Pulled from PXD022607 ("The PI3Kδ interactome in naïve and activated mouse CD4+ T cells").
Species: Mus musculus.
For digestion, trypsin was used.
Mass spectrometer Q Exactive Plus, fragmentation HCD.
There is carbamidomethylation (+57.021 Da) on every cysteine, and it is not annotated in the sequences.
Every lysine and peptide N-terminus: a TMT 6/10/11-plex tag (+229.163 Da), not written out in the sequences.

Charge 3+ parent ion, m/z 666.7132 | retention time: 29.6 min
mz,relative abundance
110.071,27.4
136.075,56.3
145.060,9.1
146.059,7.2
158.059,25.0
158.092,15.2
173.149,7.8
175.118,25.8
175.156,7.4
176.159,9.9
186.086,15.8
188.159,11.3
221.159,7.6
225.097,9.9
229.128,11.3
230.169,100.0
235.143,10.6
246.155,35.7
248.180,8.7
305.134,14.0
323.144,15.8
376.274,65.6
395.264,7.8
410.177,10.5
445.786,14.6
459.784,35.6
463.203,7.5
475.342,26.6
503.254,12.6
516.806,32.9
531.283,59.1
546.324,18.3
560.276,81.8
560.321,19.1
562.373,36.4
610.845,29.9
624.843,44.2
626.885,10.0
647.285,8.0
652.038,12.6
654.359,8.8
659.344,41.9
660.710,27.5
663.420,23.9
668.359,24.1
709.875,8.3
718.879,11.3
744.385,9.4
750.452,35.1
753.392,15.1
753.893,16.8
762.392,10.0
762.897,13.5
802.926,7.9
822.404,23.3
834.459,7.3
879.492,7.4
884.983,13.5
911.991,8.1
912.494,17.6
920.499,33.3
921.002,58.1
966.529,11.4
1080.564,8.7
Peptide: TKTENSESTSVK
How sure: 99%
PTMs: only the fixed ones; Calculated monoisotopic mass: 1997.1249 Da; Share of listed intensity explained: 42%; Cleavages seen: 10 of 11; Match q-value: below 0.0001; Source protein: Thymocyte nuclear protein 1 (Thyn1, Q91YJ3); Residues: 24-35
Assigned peaks: whole tag (230.169), y1 (376.274), b3^2+ (395.264), b4^2+ (459.784), y2 (475.342), b5^2+ (516.806), b6^2+ (560.321), y3 (562.373), b7^2+ (624.843), precursor-H2O^3+ (660.710), y4 (663.420), b8^2+ (668.359), b9-H2O^2+ (709.875), b9^2+ (718.879), y5 (750.452), b10-H2O^2+ (753.392), b10-H2O^2+ isotope (753.893), b10^2+ (762.392), b10^2+ isotope (762.897), b11-H2O^2+ (802.926), y11^2+ (834.459), y6 (879.492), y7 (966.529), y8 (1080.564)